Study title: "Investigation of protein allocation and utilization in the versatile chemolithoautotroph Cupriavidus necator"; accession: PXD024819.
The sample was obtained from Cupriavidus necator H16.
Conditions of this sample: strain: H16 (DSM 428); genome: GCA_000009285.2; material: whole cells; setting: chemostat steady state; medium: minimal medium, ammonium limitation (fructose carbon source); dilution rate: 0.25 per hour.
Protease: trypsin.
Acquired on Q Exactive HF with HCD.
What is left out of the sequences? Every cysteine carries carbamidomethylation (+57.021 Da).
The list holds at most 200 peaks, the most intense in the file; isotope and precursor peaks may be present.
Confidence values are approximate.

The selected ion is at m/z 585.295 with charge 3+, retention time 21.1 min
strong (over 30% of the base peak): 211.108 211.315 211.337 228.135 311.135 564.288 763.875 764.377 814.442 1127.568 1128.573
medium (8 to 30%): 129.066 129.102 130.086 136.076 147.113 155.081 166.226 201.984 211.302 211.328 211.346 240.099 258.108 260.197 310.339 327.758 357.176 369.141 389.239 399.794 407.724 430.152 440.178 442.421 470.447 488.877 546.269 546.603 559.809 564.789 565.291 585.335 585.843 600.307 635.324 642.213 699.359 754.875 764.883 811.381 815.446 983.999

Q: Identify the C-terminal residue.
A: Lysine (K).

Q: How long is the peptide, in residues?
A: The peptide has 16 residues.

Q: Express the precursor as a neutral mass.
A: 1752.863 Da, from (m/z − 1.00728) × 3.

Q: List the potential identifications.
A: VQEQAAPTDGPRDELK (0.99)

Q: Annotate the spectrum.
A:
147.113 → y1
260.197 → y2
389.239 → y3
814.442 → y7
407.724 → y7++
1127.568 → y10
564.288 → y10++
635.324 → y12++
699.359 → y13++
763.875 → y14++
228.135 → b2
357.176 → b3
129.102 → y1-H2O
130.086 → y1-NH3
754.875 → y14-H2O++
211.108 → b2-NH3
155.081 → internal GP
240.099 → internal QE-H2O
258.108 → internal QE
564.789 → y10++ iso1
565.291 → y10++ iso2
764.377 → y14++ iso1
764.883 → y14++ iso2
815.446 → y7 iso1
1128.573 → y10 iso1

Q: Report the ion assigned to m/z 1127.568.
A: That peak, m/z 1127.568, is y10: the last 10 residues (PTDGPRDELK), charge 1+.

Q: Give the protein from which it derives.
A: Pilus assembly protein FimV (fimV, Q0K8H2), residues 341 to 356.

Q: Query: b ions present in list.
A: b2 and b3.